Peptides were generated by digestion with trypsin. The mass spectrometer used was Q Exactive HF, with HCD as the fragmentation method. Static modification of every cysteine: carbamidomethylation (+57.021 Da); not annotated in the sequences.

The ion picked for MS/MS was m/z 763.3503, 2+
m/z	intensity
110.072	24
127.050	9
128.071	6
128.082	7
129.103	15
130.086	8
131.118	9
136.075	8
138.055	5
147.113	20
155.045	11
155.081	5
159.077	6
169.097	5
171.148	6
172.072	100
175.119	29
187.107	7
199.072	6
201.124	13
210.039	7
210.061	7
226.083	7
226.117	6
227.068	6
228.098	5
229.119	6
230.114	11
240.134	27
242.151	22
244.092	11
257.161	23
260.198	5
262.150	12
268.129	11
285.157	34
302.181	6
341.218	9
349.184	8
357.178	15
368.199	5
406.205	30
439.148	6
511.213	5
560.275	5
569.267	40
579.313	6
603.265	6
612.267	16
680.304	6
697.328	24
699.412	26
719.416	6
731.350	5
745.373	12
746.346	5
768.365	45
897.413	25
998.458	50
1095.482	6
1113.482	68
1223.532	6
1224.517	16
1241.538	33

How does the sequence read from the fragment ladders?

The 2+ precursor ion, m/z 763.3503, has neutral mass 1524.686 Da.

y ions in order from the C-terminus, measured from water plus a proton (19.018):
y1 175.119: +156.101 = R
y2 262.150: +87.031 = S
y3 349.184: +87.034 = S
y4 406.205: +57.021 = G
y5 569.267: +163.062 = Y
y6 697.328: +128.061 = Q
y7 768.365: +71.037 = A
y8 897.413: +129.048 = E
y9 998.458: +101.045 = T
y10 1113.482: +115.024 = D
y11 1241.538: +128.056 = Q
From: last y ion; to: whole peptide (MH+); difference: 284.16 = a mass that would fit Q + R

b series, reading in from the N-terminus, initial value a proton (1.007):
b2 172.072: +171.065 = a mass that would fit G + N
b3 285.157: +113.085 = L/I

So far the sequence reads [171.065 Da]LQDTEAQYGSSR, with masses in place of the unread parts. L stands for leucine or isoleucine, which have the same mass.

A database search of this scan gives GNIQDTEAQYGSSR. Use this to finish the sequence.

Gap 171.065 -> GN (171.064)
Total: 1524.680 Da calculated, 1524.686 Da from the precursor.

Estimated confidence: 0.99
What each peak is:
172.072 b2
1113.482 y10
998.458 y9
768.365 y7
569.267 y5
285.157 b3
1241.538 y11
406.205 y4
175.119 y1
897.413 y8
697.328 y6
257.161 a3
242.151 int(IQ)
612.267 b6-NH3
1224.517 y11-NH3
357.178 int(IQD)
262.150 y2
244.092 int(QD)
155.045 b2-NH3
268.129 b3-NH3
136.075 imm(Y)
349.184 y3
680.304 y6-NH3
1095.482 y10-H2O
1223.532 y11-H2O
511.213 b5-NH3